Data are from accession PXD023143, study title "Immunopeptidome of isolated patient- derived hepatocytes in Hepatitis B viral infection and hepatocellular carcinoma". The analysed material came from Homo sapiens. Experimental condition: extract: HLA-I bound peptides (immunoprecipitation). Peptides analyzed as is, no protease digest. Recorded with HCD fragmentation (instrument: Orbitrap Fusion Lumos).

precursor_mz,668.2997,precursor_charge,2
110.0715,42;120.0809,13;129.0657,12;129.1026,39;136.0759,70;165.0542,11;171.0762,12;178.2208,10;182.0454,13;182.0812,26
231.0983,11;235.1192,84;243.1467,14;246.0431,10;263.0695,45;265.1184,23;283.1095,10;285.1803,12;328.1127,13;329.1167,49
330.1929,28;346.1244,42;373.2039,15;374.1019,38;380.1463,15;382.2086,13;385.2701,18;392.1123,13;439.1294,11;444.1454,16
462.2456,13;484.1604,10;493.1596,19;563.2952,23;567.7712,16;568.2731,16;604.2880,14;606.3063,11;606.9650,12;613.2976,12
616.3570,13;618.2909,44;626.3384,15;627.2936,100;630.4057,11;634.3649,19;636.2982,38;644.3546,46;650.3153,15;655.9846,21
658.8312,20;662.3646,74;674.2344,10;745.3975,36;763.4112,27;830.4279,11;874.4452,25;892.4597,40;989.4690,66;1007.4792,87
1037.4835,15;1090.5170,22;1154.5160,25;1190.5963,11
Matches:
1. HPLNTVTEDM(ox)Y | 99%
Elemental formula: C57H86N14O21S | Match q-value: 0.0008 | Protein: 55 kDa erythrocyte membrane protein (MPP1, Q00013) | Protein positions: 38-48 | Species: Homo sapiens | Observed mass: 1334.585 Da | Stretches of unproven order: H1-P2, L3-N4
Identified fragments: b9 1007.4792; b2 235.1192; b6 662.3646; Y immonium 136.0759; b9-H2O 989.4690; y2 329.1167; b6-H2O 644.3546; internal-DM(ox) 263.0695; H immonium 110.0715; internal-TED 346.1244; b8 892.4597; internal-EDM(ox)-H2O 374.1019; prec-CH4SO++ 636.2982; b7-H2O 745.3975; b3-H2O 330.1929; b7 763.4112; y1 182.0812; b10 1154.5160; b8-H2O 874.4452; b5 563.2952; y2-CH4SO 265.1184; b10-CH4SO 1090.5170; a6 634.3649; internal-TEDM(ox) 493.1596; y3 444.1454; y3-CH4SO 380.1463; b7-H2O++ 373.2039; y9-CH4SO 1037.4835; internal-TED-H2O 328.1127; b7++ 382.2086; internal-EDM(ox) 392.1123; b4 462.2456; internal-TE 231.0983; y5 674.2344